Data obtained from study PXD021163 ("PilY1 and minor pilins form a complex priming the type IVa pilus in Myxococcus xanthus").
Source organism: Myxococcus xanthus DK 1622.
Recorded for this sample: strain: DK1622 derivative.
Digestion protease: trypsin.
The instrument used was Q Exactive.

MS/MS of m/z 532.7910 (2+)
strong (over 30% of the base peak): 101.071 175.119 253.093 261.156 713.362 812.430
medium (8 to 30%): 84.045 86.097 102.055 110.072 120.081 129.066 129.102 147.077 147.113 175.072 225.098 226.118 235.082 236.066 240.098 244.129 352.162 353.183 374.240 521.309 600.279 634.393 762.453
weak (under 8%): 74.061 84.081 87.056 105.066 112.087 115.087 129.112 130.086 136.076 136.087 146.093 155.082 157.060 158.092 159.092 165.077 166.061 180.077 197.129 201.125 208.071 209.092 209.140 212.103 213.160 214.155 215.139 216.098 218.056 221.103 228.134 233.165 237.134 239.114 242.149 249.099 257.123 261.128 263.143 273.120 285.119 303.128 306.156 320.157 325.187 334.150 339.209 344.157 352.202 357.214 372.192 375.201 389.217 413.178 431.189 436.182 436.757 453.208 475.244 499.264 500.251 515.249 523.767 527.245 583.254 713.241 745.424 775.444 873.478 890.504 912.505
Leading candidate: SSQQIFLNK
Confidence: firm
Modifications: none; Elemental formula: C47H77N13O15; Precursor mass error: +1.2 ppm; Matched intensity: 39%; From protein: Serine/threonine protein kinase (MXAN_4434, Q1D418); Protein positions: 646-654; Protein's organism: Myxococcus xanthus; Neutral mass: 1063.567 Da; Order taken from the database: none
Fragment annotation:
84.045 → imm Q-NH3
84.081 → imm K-NH3
86.097 → imm L/I
87.056 → imm N
101.071 → imm Q
120.081 → imm F
129.102 → y1-H2O
130.086 → y1-NH3
147.077 → a2
147.113 → y1
157.060 → b2-H2O
175.072 → b2
244.129 → y2-NH3
261.156 → y2
285.119 → b3-H2O
303.128 → b3
344.157 → int. SQQ
357.214 → y3-NH3
374.240 → y3
375.201 → int. FLN
389.217 → int. QIF
413.178 → b4-H2O
431.189 → b4
521.309 → y4
527.245 → b5-NH3
634.393 → y5
745.424 → y6-NH3
762.453 → y6
873.478 → y7-NH3
890.504 → y7
Likely co-fragmented peptide: DHVIFYDR (2+), giving y1 175.119, b2 253.093, b3 352.162, y3 453.208, y4 600.279, y5 713.362, y6 812.430